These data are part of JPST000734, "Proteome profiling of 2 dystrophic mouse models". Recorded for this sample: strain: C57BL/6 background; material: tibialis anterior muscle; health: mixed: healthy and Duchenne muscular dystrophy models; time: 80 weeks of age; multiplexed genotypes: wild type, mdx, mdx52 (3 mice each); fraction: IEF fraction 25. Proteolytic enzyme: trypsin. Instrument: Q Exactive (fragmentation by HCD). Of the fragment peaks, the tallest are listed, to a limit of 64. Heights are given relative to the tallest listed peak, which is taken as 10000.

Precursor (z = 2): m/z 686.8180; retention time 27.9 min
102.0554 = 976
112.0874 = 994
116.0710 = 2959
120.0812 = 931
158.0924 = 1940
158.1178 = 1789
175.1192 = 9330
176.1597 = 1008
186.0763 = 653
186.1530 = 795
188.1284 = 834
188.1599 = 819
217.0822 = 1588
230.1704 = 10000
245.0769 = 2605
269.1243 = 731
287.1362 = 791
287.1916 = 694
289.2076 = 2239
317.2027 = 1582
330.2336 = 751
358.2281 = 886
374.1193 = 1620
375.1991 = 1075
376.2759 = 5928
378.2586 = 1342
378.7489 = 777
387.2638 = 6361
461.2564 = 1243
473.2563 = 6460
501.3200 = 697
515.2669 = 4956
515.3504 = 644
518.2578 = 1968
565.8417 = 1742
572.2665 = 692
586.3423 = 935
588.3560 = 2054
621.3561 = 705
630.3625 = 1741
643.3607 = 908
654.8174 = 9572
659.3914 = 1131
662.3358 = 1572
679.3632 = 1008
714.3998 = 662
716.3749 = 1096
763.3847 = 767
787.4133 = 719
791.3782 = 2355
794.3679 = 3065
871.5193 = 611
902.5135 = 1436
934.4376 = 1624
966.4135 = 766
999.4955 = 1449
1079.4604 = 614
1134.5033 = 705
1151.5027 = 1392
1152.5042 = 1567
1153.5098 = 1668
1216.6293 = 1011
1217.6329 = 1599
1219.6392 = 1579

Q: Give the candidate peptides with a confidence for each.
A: [TMT6plex]-SM[Oxidation]DFEE[Methyl]AER
Probability correct: 0.85
Not ruled out: another sequence or form - 0.15

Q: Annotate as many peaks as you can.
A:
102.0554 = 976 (Imm-E)
112.0874 = 994 (Imm-R-NH3)
116.0710 = 2959 (?)
120.0812 = 931 (Imm-F)
158.0924 = 1940 (y1-NH3)
158.1178 = 1789 (?)
175.1192 = 9330 (y1)
176.1597 = 1008 (?)
186.0763 = 653 (?)
186.1530 = 795 (?)
188.1284 = 834 (?)
188.1599 = 819 (?)
217.0822 = 1588 (?)
230.1704 = 10000 (tag ion)
245.0769 = 2605 (?)
269.1243 = 731 (?)
287.1362 = 791 (y2-NH3)
287.1916 = 694 (?)
289.2076 = 2239 (a1)
317.2027 = 1582 (b1)
330.2336 = 751 (?)
358.2281 = 886 (?)
374.1193 = 1620 (?)
375.1991 = 1075 (y3)
376.2759 = 5928 (?)
378.2586 = 1342 (?)
378.7489 = 777 (?)
387.2638 = 6361 (?)
461.2564 = 1243 (?)
473.2563 = 6460 (?)
501.3200 = 697 (?)
515.2669 = 4956 (b3-CH4SO)
515.3504 = 644 (?)
518.2578 = 1968 (y4)
565.8417 = 1742 (?)
572.2665 = 692 (?)
586.3423 = 935 (?)
588.3560 = 2054 (?)
621.3561 = 705 (?)
630.3625 = 1741 (?)
643.3607 = 908 (?)
654.8174 = 9572 (parent-CH4SO^2)
659.3914 = 1131 (?)
662.3358 = 1572 (b4-CH4SO)
679.3632 = 1008 (?)
714.3998 = 662 (?)
716.3749 = 1096 (?)
763.3847 = 767 (?)
787.4133 = 719 (?)
791.3782 = 2355 (b5-CH4SO)
794.3679 = 3065 (y6)
871.5193 = 611 (?)
902.5135 = 1436 (?)
934.4376 = 1624 (b6-CH4SO)
966.4135 = 766 (?)
999.4955 = 1449 (?)
1079.4604 = 614 (?)
1134.5033 = 705 (?)
1151.5027 = 1392 (?)
1152.5042 = 1567 (?)
1153.5098 = 1668 (?)
1216.6293 = 1011 (?)
1217.6329 = 1599 (?)
1219.6392 = 1579 (?)

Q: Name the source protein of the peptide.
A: Thioredoxin-like protein 1 (Txnl1, Q8CDN6), residues 203 to 211.

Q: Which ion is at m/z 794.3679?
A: For m/z 794.3679, the assignment is y6: the last 6 residues (FEEAER), charge 1+.

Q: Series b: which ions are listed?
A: b1.

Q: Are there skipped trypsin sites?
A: It has none.